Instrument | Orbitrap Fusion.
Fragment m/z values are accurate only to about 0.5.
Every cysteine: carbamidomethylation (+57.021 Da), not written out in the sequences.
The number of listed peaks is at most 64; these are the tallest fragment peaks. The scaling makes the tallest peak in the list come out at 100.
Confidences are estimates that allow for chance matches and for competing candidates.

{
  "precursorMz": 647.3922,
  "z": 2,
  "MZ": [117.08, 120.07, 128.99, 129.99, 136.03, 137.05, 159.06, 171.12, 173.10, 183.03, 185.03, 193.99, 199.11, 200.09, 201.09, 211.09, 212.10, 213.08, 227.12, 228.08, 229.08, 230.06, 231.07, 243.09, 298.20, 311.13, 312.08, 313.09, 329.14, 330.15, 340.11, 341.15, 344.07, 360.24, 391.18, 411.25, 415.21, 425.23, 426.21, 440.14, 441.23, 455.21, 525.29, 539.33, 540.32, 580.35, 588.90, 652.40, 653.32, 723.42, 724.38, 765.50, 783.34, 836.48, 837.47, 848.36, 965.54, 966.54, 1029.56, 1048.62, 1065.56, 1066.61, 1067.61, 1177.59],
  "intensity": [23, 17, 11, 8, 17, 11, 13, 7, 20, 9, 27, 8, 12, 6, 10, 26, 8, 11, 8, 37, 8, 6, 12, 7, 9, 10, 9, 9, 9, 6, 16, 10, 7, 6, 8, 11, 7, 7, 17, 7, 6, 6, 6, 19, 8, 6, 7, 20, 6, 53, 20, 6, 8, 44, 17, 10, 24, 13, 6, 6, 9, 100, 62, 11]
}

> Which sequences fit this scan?
VQTEIALLLQR[Label:13C(6)15N(4)]
Confidence in the match: 99%
Other contenders: none found

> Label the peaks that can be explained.
185.03 y1+
211.09 b2-NH3+
228.08 b2+
311.13 b3-H2O+
313.09 y2+
329.14 b3+
426.21 y3+
440.14 b4-H2O+
539.33 y4+
540.32 y4+ isotope
588.90 y10-H2O++
652.40 y5+
653.32 y5+ isotope
723.42 y6+
724.38 y6+ isotope
836.48 y7+
837.47 y7+ isotope
965.54 y8+
966.54 y8+ isotope
1048.62 y9-H2O+
1066.61 y9+
1067.61 y9+ isotope
1177.59 y10-NH3+

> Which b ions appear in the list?
b2 and b3.

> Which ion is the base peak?
The peak at m/z 1066.61 belongs to y9+, i.e. the last 9 residues (TEIALLLQR), charge 1+.

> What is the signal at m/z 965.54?
m/z 965.54 represents y8+, namely the last 8 residues (EIALLLQR), charge 1+.